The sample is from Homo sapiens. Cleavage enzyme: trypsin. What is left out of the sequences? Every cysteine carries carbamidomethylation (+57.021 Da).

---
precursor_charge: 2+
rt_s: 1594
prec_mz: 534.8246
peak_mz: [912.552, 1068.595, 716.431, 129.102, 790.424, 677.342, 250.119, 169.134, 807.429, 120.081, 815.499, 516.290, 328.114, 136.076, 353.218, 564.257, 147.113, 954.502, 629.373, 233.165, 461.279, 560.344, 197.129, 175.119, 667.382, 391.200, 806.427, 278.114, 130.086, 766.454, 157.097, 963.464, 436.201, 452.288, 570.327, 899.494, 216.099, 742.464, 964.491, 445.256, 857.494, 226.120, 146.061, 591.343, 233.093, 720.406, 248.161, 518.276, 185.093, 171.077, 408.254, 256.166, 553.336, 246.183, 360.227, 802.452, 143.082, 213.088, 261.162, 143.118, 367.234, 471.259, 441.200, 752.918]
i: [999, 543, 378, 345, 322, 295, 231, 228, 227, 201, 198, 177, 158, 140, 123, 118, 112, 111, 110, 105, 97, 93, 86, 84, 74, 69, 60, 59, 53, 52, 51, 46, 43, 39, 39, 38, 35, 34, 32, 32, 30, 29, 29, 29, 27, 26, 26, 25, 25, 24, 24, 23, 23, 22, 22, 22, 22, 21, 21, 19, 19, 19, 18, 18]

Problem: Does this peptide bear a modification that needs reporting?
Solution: Yes, the following: formylation on K5.

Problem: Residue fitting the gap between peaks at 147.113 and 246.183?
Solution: Observed difference: 99.070. Matching residue: valine (V). Residue mass: 99.068.

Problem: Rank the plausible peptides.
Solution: GVPVK(+27.99)VTNVK - 90%

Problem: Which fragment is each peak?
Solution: a2 = 129.102; y1-NH3 = 130.086; y1 = 147.113; b2 = 157.097; y2 = 246.183; b4 = 353.218; y3 = 360.227; y7++ = 408.254; internal VPVK(+27.99) = 452.288; y4 = 461.279; internal K(+27.99)VTN = 471.259; internal PVK(+27.99)VT = 553.336; y5 = 560.344; internal PVK(+27.99)VTN = 667.382; y6 = 716.431; y7 = 815.499; y8 = 912.552

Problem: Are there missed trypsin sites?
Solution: Missed sites: 0.

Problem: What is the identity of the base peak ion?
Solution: m/z 912.552 is labelled y8, which refers to the last 8 residues (PVKVTNVK), charge 1+.